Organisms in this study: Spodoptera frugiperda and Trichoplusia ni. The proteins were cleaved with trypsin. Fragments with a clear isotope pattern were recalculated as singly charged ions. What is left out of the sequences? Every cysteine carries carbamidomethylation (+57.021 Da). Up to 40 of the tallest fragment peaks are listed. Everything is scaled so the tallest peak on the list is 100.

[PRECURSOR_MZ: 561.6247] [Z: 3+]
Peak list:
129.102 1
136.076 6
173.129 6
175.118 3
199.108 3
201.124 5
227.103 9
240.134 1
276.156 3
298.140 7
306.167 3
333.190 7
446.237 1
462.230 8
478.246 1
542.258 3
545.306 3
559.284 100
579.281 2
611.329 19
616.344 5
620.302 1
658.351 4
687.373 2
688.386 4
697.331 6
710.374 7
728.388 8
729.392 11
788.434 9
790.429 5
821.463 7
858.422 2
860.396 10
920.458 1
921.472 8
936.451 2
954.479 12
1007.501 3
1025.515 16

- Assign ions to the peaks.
  175.118 [y1] | 199.108 [internal EP-CO] | 227.103 [internal EP] | 240.134 [b2-H2O] | 298.140 [internal PEA] | 333.190 [y3] | 462.230 [y4] | 478.246 [y9++] | 542.258 [y5-NH3] | 559.284 [y5] | 611.329 [b11++] | 658.351 [y6] | 710.374 [b6-H2O] | 728.388 [b6] | 729.392 [y7] | 858.422 [y8] | 936.451 [b8-H2O] | 954.479 [b8] | 1007.501 [b9-H2O] | 1025.515 [b9]

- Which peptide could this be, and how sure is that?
    EKIDLEPEAVPETGR (0.99)

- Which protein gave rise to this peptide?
  Uncharacterized protein LOC113493124 (LOC113493124, A0A7E5VEQ8, Trichoplusia ni), residues 615 to 629.

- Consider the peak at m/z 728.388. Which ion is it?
  The signal at m/z 728.388 corresponds to b6, namely the first 6 residues (EKIDLE), charge 1+.